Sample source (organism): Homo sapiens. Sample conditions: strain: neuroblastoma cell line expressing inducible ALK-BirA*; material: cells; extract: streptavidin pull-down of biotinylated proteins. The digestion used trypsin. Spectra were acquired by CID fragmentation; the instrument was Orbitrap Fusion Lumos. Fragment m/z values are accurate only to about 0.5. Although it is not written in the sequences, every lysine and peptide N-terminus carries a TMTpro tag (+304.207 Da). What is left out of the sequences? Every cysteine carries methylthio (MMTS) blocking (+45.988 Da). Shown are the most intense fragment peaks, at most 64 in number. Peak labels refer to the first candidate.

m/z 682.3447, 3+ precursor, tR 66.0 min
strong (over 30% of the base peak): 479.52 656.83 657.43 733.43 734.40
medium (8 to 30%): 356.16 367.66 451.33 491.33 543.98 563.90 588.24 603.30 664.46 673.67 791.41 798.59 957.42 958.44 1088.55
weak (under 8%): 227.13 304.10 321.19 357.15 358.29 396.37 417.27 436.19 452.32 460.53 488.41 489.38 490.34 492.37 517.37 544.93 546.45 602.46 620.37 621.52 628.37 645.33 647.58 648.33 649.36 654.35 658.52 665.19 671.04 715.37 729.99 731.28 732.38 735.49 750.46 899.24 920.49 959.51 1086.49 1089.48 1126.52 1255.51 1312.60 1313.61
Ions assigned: 304.10 = y2 | 367.66 = b4++ | 417.27 = y3 | 436.19 = b1 | 479.52 = y8++ | 543.98 = y9++ | 603.30 = y5 | 620.37 = b3 | 656.83 = y11++ | 715.37 = b4-H2O | 731.28 = y6 | 733.43 = b4 | 734.40 = b4 13C | 750.46 = b11++ | 957.42 = y8 | 958.44 = y8 13C | 1086.49 = y9 | 1088.55 = b7 | 1089.48 = b7 13C | 1312.60 = y11 | 1313.61 = y11 13C
Match: MPSIPEEPEQGELER (0.99)
Chemical formula: C81[13C]7H142N20[15N]2O31S; Calculated monoisotopic mass: 2044.0108 Da; Share of listed intensity explained: 52%; Bonds covered: 10 of 14; Protein: Striated muscle preferentially expressed protein kinase (SPEG, Q15772); Organism: Homo sapiens; Measured neutral mass: 2044.012 Da; Order not shown by the fragments: P2-S3, P5-E6, P8-E9, E14-R15